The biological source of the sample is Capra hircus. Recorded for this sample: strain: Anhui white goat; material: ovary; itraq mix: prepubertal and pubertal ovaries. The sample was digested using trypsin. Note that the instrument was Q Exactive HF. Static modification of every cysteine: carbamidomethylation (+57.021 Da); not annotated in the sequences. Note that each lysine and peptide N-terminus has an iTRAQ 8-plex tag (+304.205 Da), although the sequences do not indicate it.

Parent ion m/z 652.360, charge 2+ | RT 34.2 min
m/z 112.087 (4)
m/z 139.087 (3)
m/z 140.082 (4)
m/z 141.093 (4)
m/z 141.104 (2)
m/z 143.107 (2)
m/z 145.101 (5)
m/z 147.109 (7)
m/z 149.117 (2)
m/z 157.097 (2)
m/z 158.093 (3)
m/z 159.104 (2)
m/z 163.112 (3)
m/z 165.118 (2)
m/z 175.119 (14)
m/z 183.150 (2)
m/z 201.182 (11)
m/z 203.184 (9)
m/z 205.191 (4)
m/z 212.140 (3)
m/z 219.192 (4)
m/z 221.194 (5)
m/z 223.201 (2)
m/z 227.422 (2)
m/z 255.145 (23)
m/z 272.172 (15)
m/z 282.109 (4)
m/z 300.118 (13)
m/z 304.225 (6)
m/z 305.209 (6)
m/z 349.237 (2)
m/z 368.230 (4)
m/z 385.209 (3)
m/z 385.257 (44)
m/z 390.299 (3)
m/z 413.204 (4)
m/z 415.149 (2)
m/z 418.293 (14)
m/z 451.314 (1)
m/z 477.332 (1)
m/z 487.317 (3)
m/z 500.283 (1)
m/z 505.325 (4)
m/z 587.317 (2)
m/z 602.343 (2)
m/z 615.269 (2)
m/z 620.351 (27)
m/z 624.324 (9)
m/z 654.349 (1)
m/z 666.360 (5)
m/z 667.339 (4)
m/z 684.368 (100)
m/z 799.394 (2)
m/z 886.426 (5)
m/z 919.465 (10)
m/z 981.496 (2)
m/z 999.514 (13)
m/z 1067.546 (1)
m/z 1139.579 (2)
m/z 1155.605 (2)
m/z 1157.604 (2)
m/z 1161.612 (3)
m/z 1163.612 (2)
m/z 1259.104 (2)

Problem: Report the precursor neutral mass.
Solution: 1302.705 Da, i.e. (m/z − 1.00728) × 2.

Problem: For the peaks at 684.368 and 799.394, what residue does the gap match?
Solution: The step is 115.026; aspartate (D) has residue mass 115.027 and matches it.

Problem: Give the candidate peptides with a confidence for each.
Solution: LSDPSDLPR
Estimated confidence: almost certain

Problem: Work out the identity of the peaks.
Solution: 684.368: y6, 385.257: y3, 620.351: b3, 255.145: y2-NH3, 272.172: y2, 418.293: b1, 175.119: y1, 300.118: int(SDP), 919.465: b6, 886.426: y8, 666.360: y6-H2O, 413.204: int(PSDL), 667.339: y6-NH3, 282.109: int(SDP-H2O), 505.325: b2, 368.230: y3-NH3, 112.087: imm R-NH3, 158.093: y1-NH3, 390.299: a1, 487.317: b2-H2O, 587.317: y5, 799.394: y7, 602.343: b3-H2O, 415.149: int(DPSD), 477.332: a2, 500.283: y4